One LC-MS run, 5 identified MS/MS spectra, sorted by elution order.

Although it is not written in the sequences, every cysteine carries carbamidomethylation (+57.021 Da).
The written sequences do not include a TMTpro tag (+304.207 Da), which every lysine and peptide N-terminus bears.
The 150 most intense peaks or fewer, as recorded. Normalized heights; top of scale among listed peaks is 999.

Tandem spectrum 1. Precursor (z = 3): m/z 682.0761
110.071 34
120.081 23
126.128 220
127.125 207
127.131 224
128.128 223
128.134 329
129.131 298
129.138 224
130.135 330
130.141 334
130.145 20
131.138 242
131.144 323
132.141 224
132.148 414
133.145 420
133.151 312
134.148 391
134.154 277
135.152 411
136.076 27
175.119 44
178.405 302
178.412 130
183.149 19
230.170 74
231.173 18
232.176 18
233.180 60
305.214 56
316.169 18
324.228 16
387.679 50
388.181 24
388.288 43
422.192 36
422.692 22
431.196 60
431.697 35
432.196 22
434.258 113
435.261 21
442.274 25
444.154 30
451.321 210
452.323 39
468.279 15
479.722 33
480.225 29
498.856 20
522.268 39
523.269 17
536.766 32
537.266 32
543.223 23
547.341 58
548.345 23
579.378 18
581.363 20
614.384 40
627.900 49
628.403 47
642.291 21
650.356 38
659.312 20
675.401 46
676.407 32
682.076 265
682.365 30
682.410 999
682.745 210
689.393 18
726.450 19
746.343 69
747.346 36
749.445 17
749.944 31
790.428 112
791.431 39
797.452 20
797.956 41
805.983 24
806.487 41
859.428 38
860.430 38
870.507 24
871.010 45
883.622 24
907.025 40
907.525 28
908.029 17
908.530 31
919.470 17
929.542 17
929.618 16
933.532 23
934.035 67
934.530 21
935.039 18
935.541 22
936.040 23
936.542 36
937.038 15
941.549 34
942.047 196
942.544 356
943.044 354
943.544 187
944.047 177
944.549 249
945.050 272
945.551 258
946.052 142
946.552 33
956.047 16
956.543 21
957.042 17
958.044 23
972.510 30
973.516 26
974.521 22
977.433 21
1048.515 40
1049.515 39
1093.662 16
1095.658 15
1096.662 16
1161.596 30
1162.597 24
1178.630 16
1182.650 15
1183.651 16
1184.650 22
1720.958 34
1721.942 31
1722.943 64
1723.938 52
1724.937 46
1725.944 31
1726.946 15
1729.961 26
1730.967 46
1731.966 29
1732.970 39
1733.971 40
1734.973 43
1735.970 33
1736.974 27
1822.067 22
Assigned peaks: 451.321 = y1; 883.622 = y2; 498.856 = y3²⁺; 627.900 = y5²⁺; 749.445 = y7²⁺; 805.983 = y8²⁺; 434.258 = b1; 547.341 = b2; 675.401 = b3; 790.428 = b4; 919.470 = b5; 1048.515 = b6; 1161.596 = b7; 797.452 = b8²⁺; 682.076 = parent³⁺; 305.214 = intact tag; 126.128 = reporter; 127.125 = reporter; 127.131 = reporter; 128.128 = reporter; 128.134 = reporter; 129.131 = reporter; 129.138 = reporter; 130.135 = reporter; 130.141 = reporter; 130.145 = reporter; 131.138 = reporter; 131.144 = reporter; 132.141 = reporter; 132.148 = reporter; 133.145 = reporter; 133.151 = reporter; 134.148 = reporter; 134.154 = reporter; 135.152 = reporter; 435.261 = b1 isotope; 452.323 = y1 isotope; 548.345 = b2 isotope; 628.403 = y5²⁺ isotope; 676.407 = b3 isotope; 749.944 = y7²⁺ isotope; 791.431 = b4 isotope; 806.487 = y8²⁺ isotope; 1049.515 = b6 isotope; 1162.597 = b7 isotope
Proposed peptide: EIQDEELKK
Certainty: 99%
Runners-up: nothing close

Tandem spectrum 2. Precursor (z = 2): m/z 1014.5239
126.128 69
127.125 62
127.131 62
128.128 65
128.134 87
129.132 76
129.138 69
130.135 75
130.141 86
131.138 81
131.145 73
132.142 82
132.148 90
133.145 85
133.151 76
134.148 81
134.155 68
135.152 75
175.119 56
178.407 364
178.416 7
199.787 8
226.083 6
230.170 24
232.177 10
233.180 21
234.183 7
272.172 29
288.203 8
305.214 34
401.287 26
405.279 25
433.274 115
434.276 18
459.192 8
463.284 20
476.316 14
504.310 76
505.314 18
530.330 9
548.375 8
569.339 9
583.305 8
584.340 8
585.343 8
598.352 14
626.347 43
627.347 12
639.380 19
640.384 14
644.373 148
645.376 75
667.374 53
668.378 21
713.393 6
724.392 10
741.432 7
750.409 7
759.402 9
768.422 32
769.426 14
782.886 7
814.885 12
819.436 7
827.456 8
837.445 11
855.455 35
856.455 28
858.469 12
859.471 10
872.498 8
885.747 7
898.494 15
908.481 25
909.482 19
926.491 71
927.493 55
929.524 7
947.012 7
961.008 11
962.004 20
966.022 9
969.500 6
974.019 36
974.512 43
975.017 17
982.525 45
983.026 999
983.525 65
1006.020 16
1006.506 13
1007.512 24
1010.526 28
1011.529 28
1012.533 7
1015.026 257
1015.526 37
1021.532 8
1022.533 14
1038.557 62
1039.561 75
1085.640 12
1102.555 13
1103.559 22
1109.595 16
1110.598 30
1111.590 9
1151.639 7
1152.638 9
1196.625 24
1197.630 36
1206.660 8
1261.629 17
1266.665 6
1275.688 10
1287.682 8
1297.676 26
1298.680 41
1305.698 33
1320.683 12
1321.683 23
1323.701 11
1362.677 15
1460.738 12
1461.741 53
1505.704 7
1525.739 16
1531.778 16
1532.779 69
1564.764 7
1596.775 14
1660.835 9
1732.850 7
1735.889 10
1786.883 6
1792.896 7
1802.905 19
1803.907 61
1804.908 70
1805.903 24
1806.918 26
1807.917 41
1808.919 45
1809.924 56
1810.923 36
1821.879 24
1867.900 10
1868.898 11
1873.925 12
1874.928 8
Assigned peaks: 175.119 = y1; 288.203 = y2; 401.287 = y3; 530.330 = y4; 644.373 = y5; 759.402 = y6; 858.469 = y7; 1102.555 = y9; 433.274 = b1; 504.310 = b2; 667.374 = b3; 768.422 = b4; 855.455 = b5; 926.491 = b6; 1038.557 = y9-CH4SO; 1109.595 = y10-CH4SO; 1196.625 = y11-CH4SO; 1297.676 = y12-CH4SO; 1460.738 = y13-CH4SO; 1531.778 = y14-CH4SO; 750.409 = b4-H2O; 837.445 = b5-H2O; 908.481 = b6-H2O; 1320.683 = b10-CH4SO; 405.279 = a1; 476.316 = a2; 639.380 = a3; 827.456 = a5; 898.494 = a6; 982.525 = parent-CH4SO²⁺; 1006.020 = parent-NH3²⁺; 459.192 = internal-PM[+15.9949]VD; 305.214 = intact tag; 126.128 = reporter; 127.125 = reporter; 127.131 = reporter; 128.128 = reporter; 128.134 = reporter; 129.132 = reporter; 129.138 = reporter; 130.135 = reporter; 130.141 = reporter; 131.138 = reporter; 131.145 = reporter; 132.142 = reporter; 132.148 = reporter; 133.145 = reporter; 133.151 = reporter; 134.148 = reporter; 134.155 = reporter; 135.152 = reporter; 434.276 = b1 isotope; 505.314 = b2 isotope; 640.384 = a3 isotope; 645.376 = y5 isotope; 668.378 = b3 isotope; 769.426 = b4 isotope; 856.455 = b5 isotope; 859.471 = y7 isotope; 909.482 = b6-H2O isotope; 927.493 = b6 isotope; 1039.561 = y9-CH4SO isotope
Proposed peptide: QAYTSAPM[+15.9949]VDNELLR
Certainty: 99%
Runners-up: nothing close

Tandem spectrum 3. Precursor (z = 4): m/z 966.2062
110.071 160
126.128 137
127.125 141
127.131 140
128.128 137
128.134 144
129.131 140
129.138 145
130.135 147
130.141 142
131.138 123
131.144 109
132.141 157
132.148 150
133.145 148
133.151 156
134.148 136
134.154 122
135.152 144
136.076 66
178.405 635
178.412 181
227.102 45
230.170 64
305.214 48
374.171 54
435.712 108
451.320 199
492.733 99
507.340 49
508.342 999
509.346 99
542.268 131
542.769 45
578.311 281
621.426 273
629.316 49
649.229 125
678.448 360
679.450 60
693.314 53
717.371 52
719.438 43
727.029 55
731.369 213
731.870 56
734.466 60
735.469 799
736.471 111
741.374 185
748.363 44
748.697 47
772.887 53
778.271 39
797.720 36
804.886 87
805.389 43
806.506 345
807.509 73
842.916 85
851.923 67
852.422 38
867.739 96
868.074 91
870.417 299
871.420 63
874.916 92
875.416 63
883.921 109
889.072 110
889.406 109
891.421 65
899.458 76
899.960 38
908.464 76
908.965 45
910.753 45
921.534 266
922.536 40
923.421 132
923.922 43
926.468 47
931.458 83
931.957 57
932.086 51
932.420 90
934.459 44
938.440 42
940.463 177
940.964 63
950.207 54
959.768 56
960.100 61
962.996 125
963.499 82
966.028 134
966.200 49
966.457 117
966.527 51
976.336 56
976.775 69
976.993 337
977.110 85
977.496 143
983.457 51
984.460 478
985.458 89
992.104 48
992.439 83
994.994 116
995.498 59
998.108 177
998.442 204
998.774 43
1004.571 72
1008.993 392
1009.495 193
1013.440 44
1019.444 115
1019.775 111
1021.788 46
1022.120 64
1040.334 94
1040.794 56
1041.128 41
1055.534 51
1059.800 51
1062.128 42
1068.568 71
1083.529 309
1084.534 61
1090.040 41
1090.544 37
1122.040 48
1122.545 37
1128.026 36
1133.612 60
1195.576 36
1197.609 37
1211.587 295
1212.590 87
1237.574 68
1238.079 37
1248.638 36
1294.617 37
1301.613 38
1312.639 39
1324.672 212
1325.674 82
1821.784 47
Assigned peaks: 451.320 = y1; 508.342 = y2; 621.426 = y3; 678.448 = y4; 735.469 = y5; 806.506 = y6; 921.534 = y7; 1068.568 = y8; 1197.609 = y9; 1312.639 = y10; 923.421 = y14²⁺; 578.311 = b3; 741.374 = b4; 870.417 = b5; 984.460 = b6; 1083.529 = b7; 1211.587 = b8; 1324.672 = b9; 731.369 = b10²⁺; 804.886 = b11²⁺; 883.921 = b13²⁺; 940.463 = b14²⁺; 1008.993 = b15²⁺; 1122.040 = b17²⁺; 748.363 = b17³⁺; 1195.576 = b18²⁺; 889.072 = b20³⁺; 932.086 = b21³⁺; 1019.444 = b23³⁺; 1062.128 = b25³⁺; 1004.571 = y8-CH4SO; 1133.612 = y9-CH4SO; 1248.638 = y10-CH4SO; 1294.617 = y10-H2O; 891.421 = y14-CH4SO²⁺; 874.916 = b13-H2O²⁺; 931.458 = b14-H2O²⁺; 1055.534 = a7; 950.207 = parent-CH4SO⁴⁺; 966.200 = parent⁴⁺; 227.102 = internal-PE; 374.171 = internal-PEF; 649.229 = internal-PEFCD; 778.271 = internal-PEFCDE; 110.071 = imm(H); 136.076 = imm(Y); 305.214 = intact tag; 126.128 = reporter; 127.125 = reporter; 127.131 = reporter; 128.128 = reporter; 128.134 = reporter; 129.131 = reporter; 129.138 = reporter; 130.135 = reporter; 130.141 = reporter; 131.138 = reporter; 131.144 = reporter; 132.141 = reporter; 132.148 = reporter; 133.145 = reporter; 133.151 = reporter; 134.148 = reporter; 134.154 = reporter; 135.152 = reporter; 509.346 = y2 isotope; 679.450 = y4 isotope; 731.870 = b10²⁺ isotope; 736.471 = y5 isotope; 748.697 = b17³⁺ isotope; 805.389 = b11²⁺ isotope; 807.509 = y6 isotope; 871.420 = b5 isotope; 875.416 = b13-H2O²⁺ isotope; 889.406 = b20³⁺ isotope; 922.536 = y7 isotope; 923.922 = y14²⁺ isotope; 931.957 = b14-H2O²⁺ isotope; 932.420 = b21³⁺ isotope; 940.964 = b14²⁺ isotope; 966.457 = parent⁴⁺ isotope; 985.458 = b6 isotope; 1009.495 = b15²⁺ isotope; 1019.775 = b23³⁺ isotope; 1084.534 = b7 isotope; 1122.545 = b17²⁺ isotope; 1212.590 = b8 isotope; 1325.674 = b9 isotope
Proposed peptide: GTDYENVQIHM[+15.9949]GTIHPEFCDEM[+15.9949]DAGGLGK
Certainty: 99%
Runners-up: nothing close

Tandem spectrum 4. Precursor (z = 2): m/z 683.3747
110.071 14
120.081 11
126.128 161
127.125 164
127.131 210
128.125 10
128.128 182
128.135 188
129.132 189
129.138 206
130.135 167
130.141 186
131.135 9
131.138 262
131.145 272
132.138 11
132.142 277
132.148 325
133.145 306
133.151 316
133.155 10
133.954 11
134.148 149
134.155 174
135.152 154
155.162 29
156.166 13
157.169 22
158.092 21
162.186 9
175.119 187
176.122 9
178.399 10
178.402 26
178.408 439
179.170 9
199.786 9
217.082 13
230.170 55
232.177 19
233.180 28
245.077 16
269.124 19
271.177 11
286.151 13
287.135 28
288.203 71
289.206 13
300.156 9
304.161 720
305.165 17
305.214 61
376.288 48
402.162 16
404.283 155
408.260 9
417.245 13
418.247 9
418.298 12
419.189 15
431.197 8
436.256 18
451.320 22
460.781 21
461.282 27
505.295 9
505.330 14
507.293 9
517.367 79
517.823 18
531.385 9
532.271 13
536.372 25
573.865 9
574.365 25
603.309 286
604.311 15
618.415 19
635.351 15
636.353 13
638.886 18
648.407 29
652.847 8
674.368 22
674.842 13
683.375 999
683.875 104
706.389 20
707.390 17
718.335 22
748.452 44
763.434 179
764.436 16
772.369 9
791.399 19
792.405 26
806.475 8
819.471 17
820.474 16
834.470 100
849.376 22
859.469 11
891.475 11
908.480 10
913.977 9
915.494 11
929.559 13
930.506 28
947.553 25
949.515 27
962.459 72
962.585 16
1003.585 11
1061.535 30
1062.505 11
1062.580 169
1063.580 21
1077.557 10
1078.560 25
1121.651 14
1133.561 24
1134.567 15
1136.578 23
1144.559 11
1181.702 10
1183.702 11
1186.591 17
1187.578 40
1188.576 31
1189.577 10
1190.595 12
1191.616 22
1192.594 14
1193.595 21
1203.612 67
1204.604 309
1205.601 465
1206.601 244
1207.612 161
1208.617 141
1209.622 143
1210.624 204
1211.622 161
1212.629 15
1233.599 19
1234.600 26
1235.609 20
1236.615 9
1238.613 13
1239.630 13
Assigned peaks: 175.119 = y1; 304.161 = y2; 419.189 = y3; 532.271 = y4; 603.309 = y5; 718.335 = y6; 849.376 = y7; 962.459 = y8; 404.283 = b1; 517.367 = b2; 648.407 = b3; 763.434 = b4; 834.470 = b5; 947.553 = b6; 1062.580 = b7; 1191.616 = b8; 158.092 = y1-NH3; 286.151 = y2-H2O; 287.135 = y2-NH3; 402.162 = y3-NH3; 376.288 = a1; 806.475 = a5; 674.368 = parent-H2O²⁺; 683.375 = parent²⁺; 217.082 = internal-DE-CO; 245.077 = internal-DE; 300.156 = internal-DAL; 431.197 = internal-IMDA; 305.214 = intact tag; 126.128 = reporter; 127.125 = reporter; 127.131 = reporter; 128.125 = reporter; 128.128 = reporter; 128.135 = reporter; 129.132 = reporter; 129.138 = reporter; 130.135 = reporter; 130.141 = reporter; 131.135 = reporter; 131.138 = reporter; 131.145 = reporter; 132.138 = reporter; 132.142 = reporter; 132.148 = reporter; 133.145 = reporter; 133.151 = reporter; 133.155 = reporter; 134.148 = reporter; 134.155 = reporter; 135.152 = reporter; 176.122 = y1 isotope; 305.165 = y2 isotope; 604.311 = y5 isotope; 683.875 = parent²⁺ isotope; 764.436 = b4 isotope; 1063.580 = b7 isotope
Proposed peptide: VIMDALDER
Certainty: 99%
Runners-up: nothing close

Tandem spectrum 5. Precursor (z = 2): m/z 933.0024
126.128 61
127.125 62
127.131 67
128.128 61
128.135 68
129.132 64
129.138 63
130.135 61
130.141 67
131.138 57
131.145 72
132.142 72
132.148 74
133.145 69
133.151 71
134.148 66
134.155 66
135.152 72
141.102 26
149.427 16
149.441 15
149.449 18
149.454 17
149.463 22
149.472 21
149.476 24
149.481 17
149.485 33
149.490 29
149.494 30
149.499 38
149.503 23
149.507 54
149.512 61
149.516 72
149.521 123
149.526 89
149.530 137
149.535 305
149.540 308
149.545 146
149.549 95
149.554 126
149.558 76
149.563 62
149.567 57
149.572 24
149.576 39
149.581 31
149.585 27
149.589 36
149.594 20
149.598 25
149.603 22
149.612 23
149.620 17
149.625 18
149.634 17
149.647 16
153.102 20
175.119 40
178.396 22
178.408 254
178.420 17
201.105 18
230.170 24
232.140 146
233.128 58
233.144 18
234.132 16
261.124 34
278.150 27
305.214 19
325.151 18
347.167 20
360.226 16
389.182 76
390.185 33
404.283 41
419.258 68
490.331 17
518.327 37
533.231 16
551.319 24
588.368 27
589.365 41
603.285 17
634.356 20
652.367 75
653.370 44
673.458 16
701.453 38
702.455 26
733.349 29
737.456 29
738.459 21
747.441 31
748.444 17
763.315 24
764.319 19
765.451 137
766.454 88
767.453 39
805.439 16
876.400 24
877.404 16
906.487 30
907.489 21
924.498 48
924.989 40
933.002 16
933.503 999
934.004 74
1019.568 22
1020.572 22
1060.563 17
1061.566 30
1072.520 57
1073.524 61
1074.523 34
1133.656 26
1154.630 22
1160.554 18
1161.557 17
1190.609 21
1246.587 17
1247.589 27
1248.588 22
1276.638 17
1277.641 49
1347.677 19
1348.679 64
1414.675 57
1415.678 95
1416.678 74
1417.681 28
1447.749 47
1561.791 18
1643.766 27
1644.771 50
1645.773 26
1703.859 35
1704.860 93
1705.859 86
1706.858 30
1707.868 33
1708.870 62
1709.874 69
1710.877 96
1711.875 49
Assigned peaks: 175.119 = y1; 232.140 = y2; 347.167 = y3; 533.231 = y5; 733.349 = y7; 1060.563 = y10; 1276.638 = y12; 1347.677 = y13; 419.258 = b1; 518.327 = b2; 589.365 = b3; 805.439 = b5; 906.487 = b6; 1019.568 = b7; 490.331 = a2; 933.002 = parent²⁺; 305.214 = intact tag; 126.128 = reporter; 127.125 = reporter; 127.131 = reporter; 128.128 = reporter; 128.135 = reporter; 129.132 = reporter; 129.138 = reporter; 130.135 = reporter; 130.141 = reporter; 131.138 = reporter; 131.145 = reporter; 132.142 = reporter; 132.148 = reporter; 133.145 = reporter; 133.151 = reporter; 134.148 = reporter; 134.155 = reporter; 135.152 = reporter; 233.144 = y2 isotope; 907.489 = b6 isotope; 1020.572 = b7 isotope
Proposed peptide: NVASETLLSLGEDGR
Certainty: 90%
Runners-up: nothing close
Another precursor seems to contribute: VM[+15.9949]TIPYQPMPASSPVICAGGQDR, 3+, precursor 932.47. Ions: 551.319 = b2; 603.285 = y6; 652.367 = b3; 763.315 = y7; 765.451 = b4; 876.400 = y8; 1072.520 = y10; 1246.587 = y12; 1414.675 = y14

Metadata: Source species: Homo sapiens. The digestion used trypsin. Fragmentation by HCD; spectra measured on Orbitrap Fusion Lumos.